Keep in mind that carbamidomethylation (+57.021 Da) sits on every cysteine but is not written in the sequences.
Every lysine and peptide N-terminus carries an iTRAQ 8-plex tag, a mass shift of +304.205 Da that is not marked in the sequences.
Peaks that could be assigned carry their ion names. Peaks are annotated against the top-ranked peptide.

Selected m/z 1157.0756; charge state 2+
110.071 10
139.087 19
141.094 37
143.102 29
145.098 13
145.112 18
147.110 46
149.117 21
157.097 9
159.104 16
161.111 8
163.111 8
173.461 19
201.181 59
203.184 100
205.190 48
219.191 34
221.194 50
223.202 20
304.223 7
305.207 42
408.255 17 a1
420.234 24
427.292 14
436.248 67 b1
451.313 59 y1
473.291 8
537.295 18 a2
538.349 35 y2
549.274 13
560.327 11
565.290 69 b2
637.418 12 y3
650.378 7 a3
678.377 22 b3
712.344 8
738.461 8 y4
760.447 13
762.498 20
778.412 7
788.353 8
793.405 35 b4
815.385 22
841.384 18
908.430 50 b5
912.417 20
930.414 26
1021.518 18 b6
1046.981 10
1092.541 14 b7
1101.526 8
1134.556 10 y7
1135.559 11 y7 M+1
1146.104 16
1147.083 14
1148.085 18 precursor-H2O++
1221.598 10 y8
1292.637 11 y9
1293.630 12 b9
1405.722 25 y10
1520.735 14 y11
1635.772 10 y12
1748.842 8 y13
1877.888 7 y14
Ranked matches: {"MEIDDLASNMETVSK with a sodium ion in place of a proton (+21.982 Da) (unlocalised)": 0.90}
Neutral mass: 2312.137 Da

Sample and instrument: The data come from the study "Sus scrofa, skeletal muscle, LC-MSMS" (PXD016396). Species sampled: Sus scrofa domesticus. Muscle lysed in SDS/urea buffer with PMSF, reduced with TCEP, alkylated with iodoacetamide, trypsin digested, iTRAQ 8-plex labelled, pooled and fractionated; nano-LC-MS/MS on an Orbitrap instrument. The sample: run type: fraction series; strain: Duroc x Landrace x Large White crossbred; material: longissimus dorsi skeletal muscle; multiplexed diets: control (1.31% lysine), lysine deficiency (0.83% lysine), lysine rescue, pooled reference; fraction: 10. Peptides were produced with trypsin as the protease. Fragmentation was carried out by HCD, with Orbitrap Fusion as the instrument.